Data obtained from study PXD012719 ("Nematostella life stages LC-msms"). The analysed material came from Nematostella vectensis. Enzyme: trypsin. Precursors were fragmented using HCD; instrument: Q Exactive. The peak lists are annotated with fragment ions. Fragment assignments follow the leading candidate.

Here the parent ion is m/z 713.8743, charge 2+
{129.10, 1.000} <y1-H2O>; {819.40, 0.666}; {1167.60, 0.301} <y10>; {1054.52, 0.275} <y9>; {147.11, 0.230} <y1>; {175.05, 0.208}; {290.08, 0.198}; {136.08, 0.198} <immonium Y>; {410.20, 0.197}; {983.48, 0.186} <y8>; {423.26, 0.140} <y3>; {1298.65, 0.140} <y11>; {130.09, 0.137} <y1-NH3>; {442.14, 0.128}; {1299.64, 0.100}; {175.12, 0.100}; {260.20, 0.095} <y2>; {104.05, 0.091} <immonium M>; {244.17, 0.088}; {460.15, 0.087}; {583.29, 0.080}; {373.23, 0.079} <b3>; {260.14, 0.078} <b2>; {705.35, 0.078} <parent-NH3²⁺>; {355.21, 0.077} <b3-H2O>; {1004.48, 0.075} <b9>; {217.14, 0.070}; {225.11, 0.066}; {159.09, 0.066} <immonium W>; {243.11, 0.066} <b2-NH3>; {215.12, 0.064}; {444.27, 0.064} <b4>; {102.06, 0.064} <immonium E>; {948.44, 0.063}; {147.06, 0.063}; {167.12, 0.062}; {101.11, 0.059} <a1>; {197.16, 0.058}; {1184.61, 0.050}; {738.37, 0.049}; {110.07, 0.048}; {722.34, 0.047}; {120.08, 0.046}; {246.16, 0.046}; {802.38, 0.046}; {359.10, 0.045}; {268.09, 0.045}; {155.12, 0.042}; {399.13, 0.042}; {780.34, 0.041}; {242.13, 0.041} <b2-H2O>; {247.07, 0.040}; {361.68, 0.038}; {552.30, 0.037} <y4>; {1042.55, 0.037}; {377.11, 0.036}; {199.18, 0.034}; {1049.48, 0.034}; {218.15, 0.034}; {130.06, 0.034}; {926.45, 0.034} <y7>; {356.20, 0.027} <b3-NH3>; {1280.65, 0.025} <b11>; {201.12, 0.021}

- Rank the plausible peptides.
  KMLAGSTWEYLK (confidence 99%)

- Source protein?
  ADF-H domain-containing protein (NEMVEDRAFT_v1g236760, A7RYS8), residues 116 to 127.